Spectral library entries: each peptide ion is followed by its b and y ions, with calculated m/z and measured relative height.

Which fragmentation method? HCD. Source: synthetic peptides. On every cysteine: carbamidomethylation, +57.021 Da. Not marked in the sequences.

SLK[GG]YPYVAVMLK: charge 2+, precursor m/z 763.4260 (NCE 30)
920.527   100 [y8]
1083.591   59 [y9]
443.261   54 [b3]
606.325   21 [b4]
663.368   18 [y10²⁺]
391.237   8 [y3]
561.343   8 [y5]
1325.729   7 [y10]
147.113   5 [y1]
201.123   5 [b2]
260.197   4 [y2]
490.306   4 [y4]
660.411   4 [y6]
823.475   4 [y7]
518.777   2 [b8²⁺]
1036.546   2 [b8]
1135.615   2 [b9]
460.767   1 [y8²⁺]

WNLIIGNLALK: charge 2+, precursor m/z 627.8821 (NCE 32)
728.466   100 [y7]
301.130   83 [b2]
841.551   60 [y8]
615.382   52 [y6]
954.635   47 [y9]
414.214   46 [b3]
1068.678   18 [y10]
331.234   9 [y3]
527.298   8 [b4]
260.197   7 [y2]
147.113   6 [y1]
444.318   5 [y4]
558.361   4 [y5]

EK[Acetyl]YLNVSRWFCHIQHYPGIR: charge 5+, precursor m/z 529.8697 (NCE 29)
442.277   100 [y4]
690.680   80 [y16³⁺]
221.642   29 [y4²⁺]
728.374   28 [y17³⁺]
652.665   26 [y15³⁺]
619.642   20 [y14³⁺]
345.224   16 [y3]
605.341   11 [y5]
742.399   9 [y6]
300.155   8 [b2]
175.119   7 [y1]
303.174   7 [y5²⁺]
870.458   7 [y7]
492.275   6 [y8²⁺]
560.804   5 [y9²⁺]
952.467   3 [b14²⁺]
371.703   2 [y6²⁺]
463.219   2 [b3]
576.303   2 [b4]
590.632   2 [y13³⁺]
714.354   2 [y11²⁺]
888.438   2 [b13²⁺]